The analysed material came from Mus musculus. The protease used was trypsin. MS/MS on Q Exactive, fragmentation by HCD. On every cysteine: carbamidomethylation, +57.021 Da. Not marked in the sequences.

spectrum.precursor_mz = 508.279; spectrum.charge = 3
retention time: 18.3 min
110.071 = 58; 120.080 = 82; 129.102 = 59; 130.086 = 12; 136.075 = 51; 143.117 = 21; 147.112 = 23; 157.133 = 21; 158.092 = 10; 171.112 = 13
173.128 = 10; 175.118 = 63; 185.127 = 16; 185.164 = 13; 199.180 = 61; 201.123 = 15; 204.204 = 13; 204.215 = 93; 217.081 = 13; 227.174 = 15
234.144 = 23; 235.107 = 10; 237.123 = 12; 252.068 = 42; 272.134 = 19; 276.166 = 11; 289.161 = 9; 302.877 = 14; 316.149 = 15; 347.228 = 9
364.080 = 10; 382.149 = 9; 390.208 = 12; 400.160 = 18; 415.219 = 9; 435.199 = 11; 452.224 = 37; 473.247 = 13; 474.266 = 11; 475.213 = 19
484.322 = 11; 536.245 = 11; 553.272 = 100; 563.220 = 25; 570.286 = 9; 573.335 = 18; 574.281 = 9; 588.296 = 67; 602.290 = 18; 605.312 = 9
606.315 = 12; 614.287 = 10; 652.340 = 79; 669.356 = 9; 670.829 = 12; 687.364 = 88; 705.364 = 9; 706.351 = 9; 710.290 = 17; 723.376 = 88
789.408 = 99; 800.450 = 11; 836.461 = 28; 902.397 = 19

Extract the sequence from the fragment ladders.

From precursor m/z 508.279 and charge 3+, the neutral mass comes to 1521.815 Da.

y series, read from the C-terminus, starting from water plus a proton (19.018):
y1 175.118: +156.100 = R
y2 289.161: +114.043 = N
y3 452.224: +163.063 = Y
y4 553.272: +101.048 = T
y5 652.340: +99.068 = V
y6 723.376: +71.036 = A
y7 836.461: +113.085 = L/I
What is left from the last y ion to MH+: 686.36 = residues left unassigned

Stepping through the b ions from the N-terminus, beginning from a proton (1.007):
b? 475.213: +474.206 = residues left unassigned
b? 588.296: +113.083 = L/I
b? 687.364: +99.068 = V
b? 800.450: +113.086 = L/I

Reading, N- to C-terminus: [474.206 Da]LVLAVTYNR (unresolved stretches are given as masses). Each L may be isoleucine.

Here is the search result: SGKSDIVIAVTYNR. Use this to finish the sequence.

474.206: SGKSD, 474.207 by calculation
Total: 1521.815 Da calculated, 1521.815 Da from the precursor.

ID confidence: 0.99
Explained peaks:
* 553.27 = y4
* 687.36 = b7
* 723.38 = y6
* 652.34 = y5
* 588.30 = b6
* 175.12 = y1
* 136.08 = imm Y
* 452.22 = y3
* 836.46 = y7
* 143.12 = int(AV-CO)
* 157.13 = int(IA-CO)
* 272.13 = y2-NH3
* 475.21 = b5
* 185.13 = int(IA)
* 316.15 = int(SDI)
* 201.12 = int(VT)
* 171.11 = int(AV)
* 435.20 = y3-NH3
* 800.45 = b8
* 536.25 = y4-NH3
* 173.13 = int(VT-CO)
* 158.09 = y1-NH3
* 289.16 = y2
* 706.35 = y6-NH3
* 669.36 = b7-H2O
* 415.22 = int(SDIV)
* 570.29 = b6-H2O
* 705.36 = y6-H2O